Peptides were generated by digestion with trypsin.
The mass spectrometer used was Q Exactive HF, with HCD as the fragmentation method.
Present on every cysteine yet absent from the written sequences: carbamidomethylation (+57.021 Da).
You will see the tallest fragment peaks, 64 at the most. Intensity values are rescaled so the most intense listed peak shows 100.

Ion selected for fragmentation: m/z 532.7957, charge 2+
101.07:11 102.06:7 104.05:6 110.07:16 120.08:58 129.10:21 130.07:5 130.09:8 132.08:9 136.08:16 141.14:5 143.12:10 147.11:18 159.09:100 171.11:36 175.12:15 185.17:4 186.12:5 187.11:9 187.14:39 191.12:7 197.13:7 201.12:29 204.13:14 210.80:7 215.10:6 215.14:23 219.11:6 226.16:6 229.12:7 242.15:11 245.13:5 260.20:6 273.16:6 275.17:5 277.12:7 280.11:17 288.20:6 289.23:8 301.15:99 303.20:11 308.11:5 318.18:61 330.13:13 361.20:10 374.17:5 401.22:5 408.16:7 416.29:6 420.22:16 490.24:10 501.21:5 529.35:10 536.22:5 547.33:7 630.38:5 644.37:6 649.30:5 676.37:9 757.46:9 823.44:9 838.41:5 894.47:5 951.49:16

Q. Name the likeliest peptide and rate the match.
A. LGAFEMLVGK
Est. probability: 0.99

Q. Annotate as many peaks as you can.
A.
mz,ion
102.06,immonium E
104.05,immonium M
120.08,immonium F
129.10,y1-H2O
130.09,y1-NH3
143.12,a2
147.11,y1
171.11,b2
186.12,y2-H2O
187.11,y2-NH3
204.13,y2
242.15,b3
303.20,y3
374.17,int EML
401.22,int MLVG
408.16,int FEM
416.29,y4
547.33,y5
649.30,b6
676.37,y6
823.44,y7
894.47,y8
951.49,y9

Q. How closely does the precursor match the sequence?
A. From the calculated m/z, 532.7941, an error of +3.0 ppm follows.

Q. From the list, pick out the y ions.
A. y1, y2, y3, y4, y5, y6, y7, y8 and y9.